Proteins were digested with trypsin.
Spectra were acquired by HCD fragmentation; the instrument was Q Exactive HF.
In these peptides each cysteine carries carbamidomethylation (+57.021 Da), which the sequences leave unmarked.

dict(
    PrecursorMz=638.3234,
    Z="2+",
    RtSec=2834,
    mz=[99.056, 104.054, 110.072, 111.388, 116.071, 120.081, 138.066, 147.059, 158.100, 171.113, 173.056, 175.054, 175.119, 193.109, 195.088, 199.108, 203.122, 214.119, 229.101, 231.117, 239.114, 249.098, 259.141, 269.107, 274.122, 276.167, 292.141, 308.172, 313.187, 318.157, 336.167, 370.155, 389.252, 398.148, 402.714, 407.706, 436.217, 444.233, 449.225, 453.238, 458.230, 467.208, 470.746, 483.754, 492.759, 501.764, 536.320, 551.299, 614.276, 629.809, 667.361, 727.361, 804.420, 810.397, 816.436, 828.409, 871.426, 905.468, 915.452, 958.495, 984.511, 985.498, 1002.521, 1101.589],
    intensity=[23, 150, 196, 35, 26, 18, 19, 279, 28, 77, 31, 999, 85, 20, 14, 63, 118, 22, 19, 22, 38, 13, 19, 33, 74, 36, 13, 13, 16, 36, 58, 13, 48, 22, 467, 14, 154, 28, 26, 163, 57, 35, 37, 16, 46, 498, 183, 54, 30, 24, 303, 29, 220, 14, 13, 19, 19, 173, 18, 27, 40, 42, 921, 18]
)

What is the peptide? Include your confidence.
(carb)-MVPTHMFLTR [fairly high, 90%]

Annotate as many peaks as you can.
175.119	y1
276.167	y2
389.252	y3
536.320	y4
667.361	y5
804.420	y6
402.714	y6++
905.468	y7
453.238	y7++
1002.521	y8
501.764	y8++
1101.589	y9
551.299	y9++
175.054	b1
274.122	b2
259.141	y2-NH3
444.233	y7-H2O++
984.511	y8-H2O
985.498	y8-NH3
492.759	y8-H2O++
147.059	a1
629.809	parent-NH3++
171.113	internal PT-CO
199.108	internal PT
239.114	internal TH
269.107	internal HM
318.157	internal PTH-H2O
336.167	internal PTH
370.155	internal THM
467.208	internal PTHM
614.276	internal PTHMF
727.361	internal PTHMFL
104.054	immonium M
110.072	immonium H
120.081	immonium F

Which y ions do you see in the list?
y1, y2, y3, y4, y5, y6, y7, y8 and y9.